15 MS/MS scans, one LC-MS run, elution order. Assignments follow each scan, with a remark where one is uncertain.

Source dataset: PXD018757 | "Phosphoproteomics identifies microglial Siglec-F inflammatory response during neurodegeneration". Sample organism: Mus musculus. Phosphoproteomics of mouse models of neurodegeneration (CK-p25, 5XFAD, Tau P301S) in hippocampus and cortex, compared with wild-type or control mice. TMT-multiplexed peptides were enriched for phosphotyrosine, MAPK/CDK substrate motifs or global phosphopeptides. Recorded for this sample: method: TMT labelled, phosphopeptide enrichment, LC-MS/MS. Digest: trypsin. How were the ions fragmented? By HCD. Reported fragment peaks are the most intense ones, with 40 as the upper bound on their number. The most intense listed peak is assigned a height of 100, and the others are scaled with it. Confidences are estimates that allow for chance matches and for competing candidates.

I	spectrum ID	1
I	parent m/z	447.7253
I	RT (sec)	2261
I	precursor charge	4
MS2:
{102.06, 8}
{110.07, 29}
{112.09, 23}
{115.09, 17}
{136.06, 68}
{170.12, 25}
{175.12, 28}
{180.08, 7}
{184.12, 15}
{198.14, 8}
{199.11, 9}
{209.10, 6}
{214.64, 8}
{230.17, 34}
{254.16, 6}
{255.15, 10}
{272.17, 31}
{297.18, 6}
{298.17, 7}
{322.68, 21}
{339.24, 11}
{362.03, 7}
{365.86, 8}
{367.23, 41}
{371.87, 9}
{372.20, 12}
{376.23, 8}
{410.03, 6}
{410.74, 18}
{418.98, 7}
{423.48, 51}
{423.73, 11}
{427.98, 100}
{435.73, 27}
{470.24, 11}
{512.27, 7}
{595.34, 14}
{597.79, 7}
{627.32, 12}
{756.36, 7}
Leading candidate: [TMT6plex]-HLDRS[Phospho]PESERPR [99%]
Modifications: a TMT 6/10/11-plex tag on the N-terminus and phosphorylation on S5
Ions assigned: immonium E 102.06 | immonium H 110.07 | immonium R-NH3 112.09 | y1 175.12 | b1^2+ 184.12 | y3^2+ 214.64 | tag ion 230.17 | y2-H2O 254.16 | y2-NH3 255.15 | y2 272.17 | b3^2+ 298.17 | y5^2+ 322.68 | a1 339.24 | b1 367.23 | b4^2+ 376.23 | b5-H3PO4^2+ 410.74 | y7^2+ 435.73 | y8-H3PO4^2+ 470.24 | b3 595.34 | y5-NH3 627.32 | y6-NH3 756.36

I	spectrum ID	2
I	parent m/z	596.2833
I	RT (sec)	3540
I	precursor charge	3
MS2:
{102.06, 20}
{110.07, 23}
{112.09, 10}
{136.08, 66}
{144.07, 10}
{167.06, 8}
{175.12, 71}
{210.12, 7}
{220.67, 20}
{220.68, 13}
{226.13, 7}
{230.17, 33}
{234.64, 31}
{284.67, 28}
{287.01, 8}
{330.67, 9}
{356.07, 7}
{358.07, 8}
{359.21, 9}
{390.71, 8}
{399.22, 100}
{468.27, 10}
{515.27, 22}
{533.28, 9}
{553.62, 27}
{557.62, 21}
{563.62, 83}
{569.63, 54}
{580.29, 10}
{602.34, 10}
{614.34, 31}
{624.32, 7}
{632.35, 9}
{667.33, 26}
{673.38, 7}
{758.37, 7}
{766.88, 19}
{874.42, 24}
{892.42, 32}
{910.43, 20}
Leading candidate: [TMT6plex]-ESSVY[Phospho]DISEHRR [80%]; alternatively [TMT6plex]-ESSVYDIS[Phospho]EHRR [5%]; alternatively [TMT6plex]-ESS[Phospho]VYDISEHRR [5%]; alternatively [TMT6plex]-ES[Phospho]SVYDISEHRR [5%]
The doubt is over which residue is modified.
Ions assigned, taking the likeliest candidate: immonium E 102.06 | immonium H 110.07 | immonium R-NH3 112.09 | immonium Y 136.08 | y1 175.12 | y3-NH3^2+ 226.13 | tag ion 230.17 | y3^2+ 234.64 | b1 359.21 | y6-NH3^2+ 390.71 | y6^2+ 399.22 | b3-H2O 515.27 | b3 533.28 | precursor-H3PO4^3+ 563.62 | y4-NH3 580.29 | b4-H2O 614.34 | b4 632.35 | y5-NH3 667.33

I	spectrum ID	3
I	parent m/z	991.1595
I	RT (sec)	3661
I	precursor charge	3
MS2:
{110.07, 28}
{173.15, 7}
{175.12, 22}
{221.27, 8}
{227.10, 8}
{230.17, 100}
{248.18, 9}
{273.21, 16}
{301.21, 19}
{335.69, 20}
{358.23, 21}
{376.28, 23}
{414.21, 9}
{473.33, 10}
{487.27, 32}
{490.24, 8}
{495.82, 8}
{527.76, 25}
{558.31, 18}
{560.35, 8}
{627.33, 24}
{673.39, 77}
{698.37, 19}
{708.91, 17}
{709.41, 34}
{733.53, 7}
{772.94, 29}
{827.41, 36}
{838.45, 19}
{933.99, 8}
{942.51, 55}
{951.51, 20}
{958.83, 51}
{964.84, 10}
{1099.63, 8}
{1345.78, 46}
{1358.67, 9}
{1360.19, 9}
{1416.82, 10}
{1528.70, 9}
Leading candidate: [TMT6plex]-AGEAS[Phospho]AESTGAADGAAPEEGEAK[TMT6plex]K[TMT6plex] [99%]
Modifications: a TMT 6/10/11-plex tag on the N-terminus, phosphorylation on S5, a TMT 6/10/11-plex tag on K23 and a TMT 6/10/11-plex tag on K24
Ions assigned: internal PE 227.10 | tag ion 230.17 | a1 273.21 | b1 301.21 | b2 358.23 | y1 376.28 | b3 487.27 | y5^2+ 495.82 | b4 558.31 | y6^2+ 560.35 | b5-H3PO4 627.33 | y8^2+ 673.39 | b6-H3PO4 698.37 | y9^2+ 708.91 | y2 733.53 | y11^2+ 772.94 | b7-H3PO4 827.41 | y8 1345.78 | y9 1416.82 | b16-H3PO4 1528.70

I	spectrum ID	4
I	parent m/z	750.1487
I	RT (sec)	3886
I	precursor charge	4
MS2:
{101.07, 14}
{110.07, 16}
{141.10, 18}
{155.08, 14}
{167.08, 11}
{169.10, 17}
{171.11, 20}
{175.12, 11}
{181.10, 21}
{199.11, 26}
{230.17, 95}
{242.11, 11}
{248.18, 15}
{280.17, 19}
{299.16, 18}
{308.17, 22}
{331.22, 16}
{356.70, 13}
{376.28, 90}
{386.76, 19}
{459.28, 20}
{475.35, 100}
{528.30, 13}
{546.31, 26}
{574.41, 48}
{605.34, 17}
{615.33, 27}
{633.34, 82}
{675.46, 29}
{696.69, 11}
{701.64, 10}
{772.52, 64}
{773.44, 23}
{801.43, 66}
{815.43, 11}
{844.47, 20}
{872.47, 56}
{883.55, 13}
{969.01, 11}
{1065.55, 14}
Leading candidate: [TMT6plex]-TQSSPAAPGSM[Oxidation]K[TMT6plex]S[Phospho]PTDQPTVVK[TMT6plex] [70%]; alternatively [TMT6plex]-TQSSPAAPGS[Phospho]M[Oxidation]K[TMT6plex]SPTDQPTVVK[TMT6plex] [15%]; alternatively [TMT6plex]-TQSSPAAPGSM[Oxidation]K[TMT6plex]SPT[Phospho]DQPTVVK[TMT6plex] [10%]
The doubt is over which residue is modified.
Ions assigned, taking the likeliest candidate: immonium Q 101.07 | internal PA-CO 141.10 | internal PG 155.08 | internal PA 169.10 | internal PT-CO 171.11 | internal PT-H2O 181.10 | internal PT 199.11 | tag ion 230.17 | internal PGS 242.11 | b1 331.22 | y1 376.28 | y5^2+ 386.76 | b2 459.28 | y2 475.35 | b3-H2O 528.30 | b3 546.31 | y3 574.41 | a4 605.34 | b4-H2O 615.33 | b4 633.34 | y4 675.46 | y5 772.52 | a6 773.44 | b6 801.43 | a7 844.47 | b7 872.47 | y6-NH3 883.55

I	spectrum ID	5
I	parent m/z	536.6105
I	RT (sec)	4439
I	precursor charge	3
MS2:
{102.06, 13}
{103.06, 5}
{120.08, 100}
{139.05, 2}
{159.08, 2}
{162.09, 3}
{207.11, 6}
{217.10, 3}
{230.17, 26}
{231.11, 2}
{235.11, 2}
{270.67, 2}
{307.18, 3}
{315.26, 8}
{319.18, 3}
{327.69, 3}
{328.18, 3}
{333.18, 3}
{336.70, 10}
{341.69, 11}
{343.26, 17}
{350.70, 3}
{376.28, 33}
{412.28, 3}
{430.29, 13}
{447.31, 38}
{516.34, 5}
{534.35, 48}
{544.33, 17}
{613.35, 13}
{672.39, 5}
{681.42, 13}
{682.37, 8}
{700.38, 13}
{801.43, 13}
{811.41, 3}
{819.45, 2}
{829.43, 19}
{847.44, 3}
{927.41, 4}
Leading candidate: [TMT6plex]-ISNS[Phospho]SEFSAK[TMT6plex] [95%]
Modifications: a TMT 6/10/11-plex tag on the N-terminus, phosphorylation on S4 and a TMT 6/10/11-plex tag on K10
Ions assigned: immonium E 102.06 | immonium F 120.08 | internal SA 159.08 | internal FS-CO 207.11 | internal FS-H2O 217.10 | tag ion 230.17 | internal FS 235.11 | a1 315.26 | b1 343.26 | y1 376.28 | b2-H2O 412.28 | b2 430.29 | y2 447.31 | a3 516.34 | y3 534.35 | b3 544.33 | b4-H3PO4 613.35 | y4 681.42 | b5-H3PO4 700.38 | b6-H3PO4 829.43 | b6 927.41

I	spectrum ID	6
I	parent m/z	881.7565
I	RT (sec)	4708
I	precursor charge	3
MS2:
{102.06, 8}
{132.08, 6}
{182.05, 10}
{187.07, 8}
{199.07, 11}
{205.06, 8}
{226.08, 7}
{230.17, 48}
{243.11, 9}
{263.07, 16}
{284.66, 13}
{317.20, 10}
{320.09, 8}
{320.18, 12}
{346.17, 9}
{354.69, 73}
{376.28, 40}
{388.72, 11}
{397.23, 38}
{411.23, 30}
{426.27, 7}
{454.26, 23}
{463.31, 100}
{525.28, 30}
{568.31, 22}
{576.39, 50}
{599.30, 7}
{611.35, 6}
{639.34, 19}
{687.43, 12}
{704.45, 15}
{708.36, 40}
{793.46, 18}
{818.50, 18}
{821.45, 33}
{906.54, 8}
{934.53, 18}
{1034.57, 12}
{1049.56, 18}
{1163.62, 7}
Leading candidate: [TMT6plex]-SHNAS[Phospho]IIDM[Oxidation]GEESENQLSK[TMT6plex] [99%]
Modifications: a TMT 6/10/11-plex tag on the N-terminus, phosphorylation on S5, oxidation on M9 and a TMT 6/10/11-plex tag on K19; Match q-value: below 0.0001
Ions assigned: immonium E 102.06 | internal GE 187.07 | internal M[Oxidation]G 205.06 | tag ion 230.17 | internal NQ 243.11 | internal DM[Oxidation] 263.07 | b3^2+ 284.66 | b1 317.20 | internal DM[Oxidation]G 320.09 | b4^2+ 320.18 | b5-H3PO4^2+ 354.69 | y1 376.28 | b6-H3PO4^2+ 411.23 | a2 426.27 | b2 454.26 | y2 463.31 | b8-H3PO4^2+ 525.28 | b3 568.31 | y3 576.39 | a4 611.35 | b4 639.34 | y4-NH3 687.43 | y4 704.45 | b5-H3PO4 708.36 | y5 818.50 | b6-H3PO4 821.45 | b7-H3PO4 934.53 | y7 1034.57 | b8-H3PO4 1049.56 | y8 1163.62

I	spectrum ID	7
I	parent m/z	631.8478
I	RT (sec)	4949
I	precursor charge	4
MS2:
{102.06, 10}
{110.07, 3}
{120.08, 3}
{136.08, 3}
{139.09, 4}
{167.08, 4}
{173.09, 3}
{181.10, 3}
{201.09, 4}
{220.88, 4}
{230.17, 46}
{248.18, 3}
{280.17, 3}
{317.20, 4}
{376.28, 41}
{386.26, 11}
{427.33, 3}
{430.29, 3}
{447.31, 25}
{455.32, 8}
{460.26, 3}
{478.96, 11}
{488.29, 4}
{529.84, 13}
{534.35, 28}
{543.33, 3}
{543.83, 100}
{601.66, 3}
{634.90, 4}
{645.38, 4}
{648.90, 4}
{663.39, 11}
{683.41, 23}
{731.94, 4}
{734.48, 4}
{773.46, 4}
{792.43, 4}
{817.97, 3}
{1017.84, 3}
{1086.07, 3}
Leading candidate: [TMT6plex]-SLSDPK[TMT6plex]PLS[Phospho]PTAEESAK[TMT6plex] [98%]
Modifications: a TMT 6/10/11-plex tag on the N-terminus, a TMT 6/10/11-plex tag on K6, phosphorylation on S9 and a TMT 6/10/11-plex tag on K17; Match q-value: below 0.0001
Ions assigned: immonium E 102.06 | internal TA 173.09 | internal AE 201.09 | tag ion 230.17 | b1 317.20 | y1 376.28 | internal PK[TMT6plex]-CO 427.33 | b2 430.29 | y2 447.31 | internal PK[TMT6plex] 455.32 | y3 534.35 | b6^2+ 543.83 | y4-H2O 645.38 | b8^2+ 648.90 | y4 663.39 | b9-H3PO4^2+ 683.41 | b10-H3PO4^2+ 731.94 | y5 792.43

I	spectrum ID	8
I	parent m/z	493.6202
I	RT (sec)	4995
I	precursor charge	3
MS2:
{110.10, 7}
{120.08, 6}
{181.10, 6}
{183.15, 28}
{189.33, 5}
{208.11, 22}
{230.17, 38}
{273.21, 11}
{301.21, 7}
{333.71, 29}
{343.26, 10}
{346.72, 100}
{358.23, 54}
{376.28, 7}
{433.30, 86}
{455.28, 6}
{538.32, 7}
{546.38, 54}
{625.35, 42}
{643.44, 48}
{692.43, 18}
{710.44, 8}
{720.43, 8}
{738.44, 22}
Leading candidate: [TMT6plex]-AGPTS[Phospho]LPLGK[TMT6plex] [50%]; alternatively [TMT6plex]-AGPT[Phospho]SLPLGK[TMT6plex] [50%]
The doubt is over which residue is modified.
Ions assigned, taking the likeliest candidate: tag ion 230.17 | a1 273.21 | b1 301.21 | b2 358.23 | y1 376.28 | y2 433.30 | b3 455.28 | b4-H2O 538.32 | y3 546.38 | b5-H3PO4 625.35 | y4 643.44 | b6-H3PO4 738.44

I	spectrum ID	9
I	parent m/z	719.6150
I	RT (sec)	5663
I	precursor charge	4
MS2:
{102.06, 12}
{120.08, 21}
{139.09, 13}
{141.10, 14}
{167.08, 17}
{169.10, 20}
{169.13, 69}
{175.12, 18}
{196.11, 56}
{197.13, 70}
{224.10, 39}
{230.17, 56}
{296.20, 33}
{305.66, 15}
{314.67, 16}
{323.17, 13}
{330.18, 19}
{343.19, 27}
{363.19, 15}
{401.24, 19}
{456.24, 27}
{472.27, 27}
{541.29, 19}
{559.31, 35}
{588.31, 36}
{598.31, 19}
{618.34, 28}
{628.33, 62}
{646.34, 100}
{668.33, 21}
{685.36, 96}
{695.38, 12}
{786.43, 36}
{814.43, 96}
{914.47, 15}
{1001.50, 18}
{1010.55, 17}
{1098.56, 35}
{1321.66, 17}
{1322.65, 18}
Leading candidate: [TMT6plex]-GGGASSPAPVVFTVGS[Phospho]PPSGATPPQSTR [90%]; alternatively [TMT6plex]-GGGASSPAPVVFT[Phospho]VGSPPSGATPPQSTR [10%]
The doubt is over which residue is modified.
Modifications: a TMT 6/10/11-plex tag on the N-terminus and phosphorylation on S16
Ions assigned, taking the likeliest candidate: immonium F 120.08 | internal PA-CO 141.10 | internal PA 169.10 | internal PV-CO 169.13 | y1 175.12 | internal PV 197.13 | tag ion 230.17 | internal PVV 296.20 | internal PPQ 323.17 | y6^2+ 343.19 | b3 401.24 | b4 472.27 | b5-H2O 541.29 | b5 559.31 | y5 588.31 | y12^2+ 598.31 | a6 618.34 | b6-H2O 628.33 | b6 646.34 | y6-NH3 668.33 | y6 685.36 | a8 786.43 | b8 814.43 | y9 914.47 | y10 1001.50 | b10 1010.55 | y11 1098.56 | y14-H3PO4 1321.66

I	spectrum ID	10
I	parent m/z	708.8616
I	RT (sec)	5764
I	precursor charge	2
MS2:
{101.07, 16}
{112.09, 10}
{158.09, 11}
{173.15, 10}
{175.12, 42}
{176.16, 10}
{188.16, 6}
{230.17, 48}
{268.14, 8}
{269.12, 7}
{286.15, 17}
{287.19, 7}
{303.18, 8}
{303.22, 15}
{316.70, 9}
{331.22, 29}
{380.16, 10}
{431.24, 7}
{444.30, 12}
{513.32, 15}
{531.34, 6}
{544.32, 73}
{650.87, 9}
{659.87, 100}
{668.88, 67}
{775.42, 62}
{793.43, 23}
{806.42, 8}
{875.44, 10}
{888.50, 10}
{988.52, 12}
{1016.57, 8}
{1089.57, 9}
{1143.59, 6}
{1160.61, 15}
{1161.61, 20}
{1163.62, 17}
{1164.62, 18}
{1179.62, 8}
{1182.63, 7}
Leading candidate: [TMT6plex]-TLS[Phospho]FDLQQR [99%]
Modifications: a TMT 6/10/11-plex tag on the N-terminus and phosphorylation on S3
Ions assigned: immonium Q 101.07 | immonium R-NH3 112.09 | y1-NH3 158.09 | y1 175.12 | tag ion 230.17 | y2-NH3 286.15 | y2 303.18 | a1 303.22 | b1 331.22 | y3 431.24 | b2 444.30 | b3-H3PO4 513.32 | y4 544.32 | precursor-H3PO4^2+ 659.87 | b5-H3PO4 775.42 | y6 806.42 | y7-H3PO4 875.44 | b6-H3PO4 888.50 | y8-H3PO4 988.52 | b7-H3PO4 1016.57

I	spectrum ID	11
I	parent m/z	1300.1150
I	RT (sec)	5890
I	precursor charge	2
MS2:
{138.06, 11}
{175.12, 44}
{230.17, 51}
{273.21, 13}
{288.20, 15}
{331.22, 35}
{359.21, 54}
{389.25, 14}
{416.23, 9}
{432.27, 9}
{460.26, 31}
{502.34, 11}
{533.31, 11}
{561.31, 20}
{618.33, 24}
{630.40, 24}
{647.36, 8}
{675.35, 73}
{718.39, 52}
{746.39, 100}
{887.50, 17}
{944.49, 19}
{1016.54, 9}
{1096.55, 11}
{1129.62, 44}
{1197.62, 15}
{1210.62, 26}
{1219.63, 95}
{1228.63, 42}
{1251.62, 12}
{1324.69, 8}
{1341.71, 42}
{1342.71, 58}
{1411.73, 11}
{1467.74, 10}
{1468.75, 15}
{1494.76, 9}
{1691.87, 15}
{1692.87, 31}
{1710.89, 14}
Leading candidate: [TMT6plex]-ETTGGAPTM[Oxidation]S[Phospho]PDLEQEQLTIR [98%]
Modifications: a TMT 6/10/11-plex tag on the N-terminus, oxidation on M9 and phosphorylation on S10; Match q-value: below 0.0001
Ions assigned: y1 175.12 | tag ion 230.17 | y2 288.20 | a1 331.22 | b1 359.21 | y3 389.25 | a2 432.27 | b2 460.26 | y4 502.34 | a3 533.31 | b3 561.31 | b4 618.33 | y5 630.40 | a5 647.36 | b5 675.35 | a6 718.39 | b6 746.39 | y7 887.50 | b8 944.49 | y8 1016.54 | y9 1129.62 | y11 1341.71 | y11 M+1 1342.71

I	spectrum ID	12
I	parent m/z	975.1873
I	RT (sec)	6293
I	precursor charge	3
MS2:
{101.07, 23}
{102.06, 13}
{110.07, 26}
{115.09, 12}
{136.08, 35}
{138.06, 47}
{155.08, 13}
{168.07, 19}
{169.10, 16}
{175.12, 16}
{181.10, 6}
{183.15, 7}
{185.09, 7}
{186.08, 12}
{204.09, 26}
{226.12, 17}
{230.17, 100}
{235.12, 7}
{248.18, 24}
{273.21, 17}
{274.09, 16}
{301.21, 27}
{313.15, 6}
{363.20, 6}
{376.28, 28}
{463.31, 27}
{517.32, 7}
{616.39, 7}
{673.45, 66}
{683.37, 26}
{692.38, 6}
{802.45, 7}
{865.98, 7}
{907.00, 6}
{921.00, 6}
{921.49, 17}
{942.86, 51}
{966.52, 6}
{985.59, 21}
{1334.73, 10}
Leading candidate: [TMT6plex]-AIS[Phospho]SEGARPAVDLSFQPSQPLSK[TMT6plex] [45%]; alternatively [TMT6plex]-AISS[Phospho]EGARPAVDLSFQPSQPLSK[TMT6plex] [40%]; alternatively [TMT6plex]-AISSEGARPAVDLS[Phospho]FQPSQPLSK[TMT6plex] [5%]
The doubt is over which residue is modified.
Ions assigned, taking the likeliest candidate: immonium Q 101.07 | immonium E 102.06 | tag ion 230.17 | a1 273.21 | b1 301.21 | internal QPS 313.15 | y1 376.28 | y2 463.31 | y4 673.45 | b12-H3PO4^2+ 683.37 | b16-H3PO4^2+ 921.00 | y7 985.59

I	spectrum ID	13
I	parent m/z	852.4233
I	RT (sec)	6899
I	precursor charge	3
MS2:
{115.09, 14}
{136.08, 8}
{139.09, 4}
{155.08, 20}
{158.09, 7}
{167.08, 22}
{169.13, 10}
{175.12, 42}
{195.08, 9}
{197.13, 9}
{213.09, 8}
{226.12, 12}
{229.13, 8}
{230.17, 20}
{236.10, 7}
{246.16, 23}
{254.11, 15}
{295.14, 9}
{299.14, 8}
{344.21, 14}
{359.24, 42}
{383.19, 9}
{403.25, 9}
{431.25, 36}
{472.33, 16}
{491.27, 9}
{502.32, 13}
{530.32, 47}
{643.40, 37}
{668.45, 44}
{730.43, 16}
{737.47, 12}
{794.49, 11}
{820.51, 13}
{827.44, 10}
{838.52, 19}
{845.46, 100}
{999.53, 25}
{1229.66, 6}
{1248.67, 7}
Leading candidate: [TMT6plex]-NSVLSDPGLDS[Phospho]PQTS[Phospho]PVILAR [95%]
Modifications: a TMT 6/10/11-plex tag on the N-terminus, phosphorylation on S11 and phosphorylation on S15; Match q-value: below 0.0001
Ions assigned: internal PG 155.08 | y1-NH3 158.09 | internal PV-CO 169.13 | y1 175.12 | internal PV 197.13 | internal DP 213.09 | internal PQ 226.12 | y2-NH3 229.13 | tag ion 230.17 | y2 246.16 | b1 344.21 | y3 359.24 | internal DPGL 383.19 | a2 403.25 | b2 431.25 | y4 472.33 | a3 502.32 | b3 530.32 | b4 643.40 | y6 668.45 | b5 730.43 | y7-H3PO4 737.47 | b6-H2O 827.44 | y8-H3PO4 838.52 | b6 845.46 | b8 999.53

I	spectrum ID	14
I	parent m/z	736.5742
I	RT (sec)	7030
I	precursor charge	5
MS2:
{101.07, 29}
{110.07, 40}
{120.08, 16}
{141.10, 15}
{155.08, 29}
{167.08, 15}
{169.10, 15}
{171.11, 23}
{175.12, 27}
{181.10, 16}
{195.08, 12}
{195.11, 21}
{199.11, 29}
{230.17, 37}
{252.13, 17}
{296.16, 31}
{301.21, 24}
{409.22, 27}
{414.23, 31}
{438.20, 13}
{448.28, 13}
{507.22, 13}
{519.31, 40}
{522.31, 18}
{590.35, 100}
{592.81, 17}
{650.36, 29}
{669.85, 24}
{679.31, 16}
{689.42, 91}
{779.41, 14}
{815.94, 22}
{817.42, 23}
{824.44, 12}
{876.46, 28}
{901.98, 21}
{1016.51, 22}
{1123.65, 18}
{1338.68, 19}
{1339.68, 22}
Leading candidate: [TMT6plex]-AFAAVPTVHPPENSATQPPTPGPAAS[Phospho]PEQLSFR [99%]
Modifications: a TMT 6/10/11-plex tag on the N-terminus and phosphorylation on S26
Ions assigned: immonium Q 101.07 | immonium H 110.07 | immonium F 120.08 | internal PA-CO 141.10 | internal PG 155.08 | internal PA 169.10 | internal AV 171.11 | y1 175.12 | internal PT-H2O 181.10 | internal PP 195.11 | internal PT 199.11 | tag ion 230.17 | internal PGP 252.13 | internal PPT 296.16 | b1 301.21 | y3 409.22 | internal PPEN 438.20 | b2 448.28 | b3 519.31 | y4 522.31 | b4 590.35 | y11-H3PO4^2+ 592.81 | y5 650.36 | y13-H3PO4^2+ 669.85 | b5 689.42 | y6 779.41 | y16-H3PO4^2+ 817.42 | b14^2+ 824.44 | y7 876.46 | b16-NH3^2+ 901.98 | y9-H3PO4 1016.51 | b9 1123.65 | y13-H3PO4 1338.68 | y13-H3PO4 M+1 1339.68

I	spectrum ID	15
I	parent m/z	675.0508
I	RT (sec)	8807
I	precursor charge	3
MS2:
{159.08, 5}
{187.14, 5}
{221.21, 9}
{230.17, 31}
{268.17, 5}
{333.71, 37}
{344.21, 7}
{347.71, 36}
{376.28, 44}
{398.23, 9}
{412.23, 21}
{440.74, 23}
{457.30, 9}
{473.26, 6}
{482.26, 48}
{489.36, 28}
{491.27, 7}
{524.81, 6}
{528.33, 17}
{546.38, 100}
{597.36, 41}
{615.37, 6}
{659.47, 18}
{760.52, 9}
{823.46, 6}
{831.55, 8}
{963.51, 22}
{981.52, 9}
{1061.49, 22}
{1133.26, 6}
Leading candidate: [TMT6plex]-NLAS[Phospho]PEGTLATLGLK[TMT6plex] [99%]
Modifications: a TMT 6/10/11-plex tag on the N-terminus, phosphorylation on S4 and a TMT 6/10/11-plex tag on K15
Ions assigned: internal GT 159.08 | tag ion 230.17 | b1 344.21 | y1 376.28 | b2 457.30 | y2 489.36 | b3 528.33 | y3 546.38 | b4-H3PO4 597.36 | y4 659.47 | y5 760.52 | b6-H3PO4 823.46 | y6 831.55 | b8-H3PO4 981.52 | b8-H2O 1061.49